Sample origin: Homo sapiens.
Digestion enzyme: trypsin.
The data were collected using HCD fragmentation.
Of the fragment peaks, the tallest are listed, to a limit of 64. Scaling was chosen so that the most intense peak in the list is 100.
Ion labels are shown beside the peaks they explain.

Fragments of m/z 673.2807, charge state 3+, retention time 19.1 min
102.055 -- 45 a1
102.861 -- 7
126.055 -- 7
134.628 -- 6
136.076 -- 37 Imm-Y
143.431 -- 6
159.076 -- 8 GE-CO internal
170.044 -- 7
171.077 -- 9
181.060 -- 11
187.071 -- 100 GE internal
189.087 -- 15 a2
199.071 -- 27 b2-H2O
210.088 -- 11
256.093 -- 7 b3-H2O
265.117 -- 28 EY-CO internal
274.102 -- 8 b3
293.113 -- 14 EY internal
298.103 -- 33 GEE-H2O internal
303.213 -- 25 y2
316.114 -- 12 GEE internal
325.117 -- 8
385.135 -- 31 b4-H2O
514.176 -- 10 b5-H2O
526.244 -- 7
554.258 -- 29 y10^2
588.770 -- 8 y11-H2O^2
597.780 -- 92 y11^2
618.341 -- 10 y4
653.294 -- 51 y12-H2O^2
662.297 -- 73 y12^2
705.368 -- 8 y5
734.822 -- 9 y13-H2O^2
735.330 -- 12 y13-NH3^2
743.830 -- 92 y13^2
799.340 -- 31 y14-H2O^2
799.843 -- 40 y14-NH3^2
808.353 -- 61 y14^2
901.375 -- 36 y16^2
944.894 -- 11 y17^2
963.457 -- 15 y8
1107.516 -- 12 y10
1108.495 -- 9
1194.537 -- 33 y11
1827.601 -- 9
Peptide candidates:
  ESGEEYESGSGSNSWERK (90%)
Chemical formula: C82H120N24O36
Protein: Filaggrin-2 (FLG2, Q5D862)
Precursor neutral mass: 2016.820 Da
Order not fixed by the main ion series: G9-S10, G11-N13, W15-E16, R17-K18